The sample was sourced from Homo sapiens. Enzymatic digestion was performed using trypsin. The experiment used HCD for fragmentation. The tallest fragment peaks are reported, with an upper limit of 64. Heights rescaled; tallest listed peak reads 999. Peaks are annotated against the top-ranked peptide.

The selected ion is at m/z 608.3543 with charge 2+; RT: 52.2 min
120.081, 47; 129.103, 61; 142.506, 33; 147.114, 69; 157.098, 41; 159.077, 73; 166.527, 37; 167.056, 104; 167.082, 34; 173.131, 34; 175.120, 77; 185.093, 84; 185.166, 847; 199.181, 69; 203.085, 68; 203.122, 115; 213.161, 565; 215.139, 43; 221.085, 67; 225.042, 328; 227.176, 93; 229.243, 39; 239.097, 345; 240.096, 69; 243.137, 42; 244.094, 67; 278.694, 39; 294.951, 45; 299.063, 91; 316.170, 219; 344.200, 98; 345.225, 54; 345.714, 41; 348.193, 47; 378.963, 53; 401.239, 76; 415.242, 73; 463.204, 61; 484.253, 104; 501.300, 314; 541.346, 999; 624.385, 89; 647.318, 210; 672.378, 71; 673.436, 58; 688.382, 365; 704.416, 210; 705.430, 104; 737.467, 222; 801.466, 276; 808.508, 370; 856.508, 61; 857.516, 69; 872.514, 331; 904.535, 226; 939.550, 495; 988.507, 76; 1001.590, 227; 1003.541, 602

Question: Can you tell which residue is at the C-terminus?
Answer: Residue: arginine (R).

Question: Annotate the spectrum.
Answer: 541.346 y(5); 185.166 a(2); 1003.541 y(9); 213.161 b(2); 939.550 y(9)-CH4SO; 808.508 y(8)-CH4SO; 688.382 y(6); 872.514 y(8); 801.466 y(7); 737.467 y(7)-CH4SO; 316.170 internal MAL; 344.200 b(3); 624.385 y(6)-CH4SO; 175.120 y(1); 401.239 y(7)^2; 415.242 b(4); 203.085 internal MA; 129.103 internal VG-CO; 463.204 internal MALM(ox); 345.225 y(3); 157.098 internal VG

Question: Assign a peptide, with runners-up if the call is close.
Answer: LVMALM(ox)PVGLR (99%)

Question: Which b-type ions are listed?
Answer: b2, b3 and b4.

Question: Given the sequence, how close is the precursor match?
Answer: The theoretical m/z is 608.3512, which gives an error of +5.0 ppm.

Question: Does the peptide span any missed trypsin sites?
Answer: Zero missed sites.